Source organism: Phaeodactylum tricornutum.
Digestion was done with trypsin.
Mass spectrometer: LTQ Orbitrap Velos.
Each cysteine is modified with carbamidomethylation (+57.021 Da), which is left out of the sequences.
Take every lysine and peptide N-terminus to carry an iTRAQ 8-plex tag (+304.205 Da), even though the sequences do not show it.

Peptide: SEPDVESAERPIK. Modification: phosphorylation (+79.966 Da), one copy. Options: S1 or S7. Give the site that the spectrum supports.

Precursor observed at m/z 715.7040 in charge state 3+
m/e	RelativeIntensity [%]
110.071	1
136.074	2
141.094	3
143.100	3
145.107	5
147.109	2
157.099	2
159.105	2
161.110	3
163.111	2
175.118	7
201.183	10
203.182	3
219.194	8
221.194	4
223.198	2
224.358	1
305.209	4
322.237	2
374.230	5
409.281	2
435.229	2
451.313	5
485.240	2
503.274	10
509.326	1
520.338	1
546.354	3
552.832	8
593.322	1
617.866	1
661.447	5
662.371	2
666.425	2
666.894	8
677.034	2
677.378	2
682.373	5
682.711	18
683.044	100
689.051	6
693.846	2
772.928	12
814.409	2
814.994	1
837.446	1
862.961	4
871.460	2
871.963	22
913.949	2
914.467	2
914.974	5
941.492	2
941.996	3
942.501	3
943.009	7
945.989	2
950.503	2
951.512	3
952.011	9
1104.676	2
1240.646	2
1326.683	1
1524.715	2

The modification is on S1: S[+79.9663]EPDVESAERPIK. Supporting ion data: y7++ at 552.832, y9++ at 666.894 and y11++ at 772.928. Fit: S1, not S7.

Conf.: 99%
Identified fragments: precursor-H3PO4+++ = 683.044, y11++ = 772.928, b2-H3PO4 = 503.274, y7++ = 552.832, y9++ = 666.894, y1 = 451.313, y3 = 661.447, tag ion = 305.209, y4++ = 409.281, b10-H3PO4++ = 693.846, y7 = 1104.676, b5-H3PO4 = 814.409, y12++ = 837.446, y6++ = 509.326